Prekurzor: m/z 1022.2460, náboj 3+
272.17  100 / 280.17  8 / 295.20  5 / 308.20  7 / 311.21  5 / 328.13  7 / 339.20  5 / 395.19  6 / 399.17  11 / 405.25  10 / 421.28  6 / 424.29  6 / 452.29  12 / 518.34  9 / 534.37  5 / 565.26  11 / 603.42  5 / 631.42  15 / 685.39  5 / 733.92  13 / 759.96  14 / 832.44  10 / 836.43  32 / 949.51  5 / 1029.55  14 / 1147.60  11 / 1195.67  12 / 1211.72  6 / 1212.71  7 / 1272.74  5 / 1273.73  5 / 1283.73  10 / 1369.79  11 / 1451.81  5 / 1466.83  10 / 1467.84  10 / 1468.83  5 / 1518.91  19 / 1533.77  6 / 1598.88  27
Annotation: 272.17 (y2); 836.43 (y8); 949.51 (y9); 1272.74 (y12); 1369.79 (y13); 685.39 (y13++); 1466.83 (y14); 733.92 (y14++); 339.20 (b4); 452.29 (b5); 1283.73 (b13); 1451.81 (b15); 1598.88 (b16); 1195.67 (b12-NH3); 311.21 (a4); 424.29 (a5); 308.20 (internal-LPP); 405.25 (internal-LPPP); 421.28 (internal-LLPP); 518.34 (internal-PPPLL); 534.37 (internal-PPLLL); 565.26 (internal-PPPTGD); 631.42 (internal-PPPLLL); 1467.84 (y14 isotope)
Likeliest peptide: GPALLPPPPQMLAPAFPPPLLLPPPTGDPR
Conf.: probable
Lower-ranked matches: nothing close
Modifications: none
Monoisotopic mass: 3063.6984 Da
Mass error: +5.8 ppm
Matched intensity: 71%
Measured neutral mass: 3063.716 Da

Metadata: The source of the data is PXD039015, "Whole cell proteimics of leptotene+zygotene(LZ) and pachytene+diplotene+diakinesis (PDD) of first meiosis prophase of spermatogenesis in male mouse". Source organism: Mus musculus. The proteins were cleaved with trypsin. MS instrument: Q Exactive Plus | fragmentation: HCD.